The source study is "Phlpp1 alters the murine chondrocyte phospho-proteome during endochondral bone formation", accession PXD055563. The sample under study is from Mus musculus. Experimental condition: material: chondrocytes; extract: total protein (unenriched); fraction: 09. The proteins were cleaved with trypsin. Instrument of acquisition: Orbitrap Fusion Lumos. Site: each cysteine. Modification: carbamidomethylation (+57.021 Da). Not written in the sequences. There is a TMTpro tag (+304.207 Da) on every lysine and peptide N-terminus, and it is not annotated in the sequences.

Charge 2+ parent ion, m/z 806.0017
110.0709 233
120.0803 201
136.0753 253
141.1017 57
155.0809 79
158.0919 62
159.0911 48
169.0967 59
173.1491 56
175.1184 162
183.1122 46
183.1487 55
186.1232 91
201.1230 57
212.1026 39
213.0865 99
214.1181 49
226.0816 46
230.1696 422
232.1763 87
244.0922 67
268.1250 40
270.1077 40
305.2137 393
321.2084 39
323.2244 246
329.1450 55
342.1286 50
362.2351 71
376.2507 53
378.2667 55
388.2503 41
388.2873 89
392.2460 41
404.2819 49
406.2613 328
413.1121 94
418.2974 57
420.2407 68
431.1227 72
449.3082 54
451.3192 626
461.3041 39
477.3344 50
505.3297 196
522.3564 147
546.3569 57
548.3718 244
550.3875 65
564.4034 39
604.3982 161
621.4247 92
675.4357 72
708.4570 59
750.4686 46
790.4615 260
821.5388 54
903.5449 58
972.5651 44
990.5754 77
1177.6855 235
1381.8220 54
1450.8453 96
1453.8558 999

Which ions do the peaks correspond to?
451.3192 [y(1) +K], 522.3564 [y(2) +A], 621.4247 [y(3) +V], 708.4570 [y(4) +S], 821.5388 [y(5) +I], 406.2613 [b(1) +T], 505.3297 [b(2) +V], 604.3982 [b(3) +V], 675.4357 [b(4) +A], 790.4615 [b(5) +D], 903.5449 [b(6) +I], 990.5754 [b(7) +S], 972.5651 [b(7)-18], 378.2667 [a(1)], 477.3344 [a(2)], 305.2137 [whole tag]

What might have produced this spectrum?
{"TVVADISVAK": "99%"}

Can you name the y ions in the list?
y1, y2, y3, y4 and y5.

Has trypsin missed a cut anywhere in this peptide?
None present.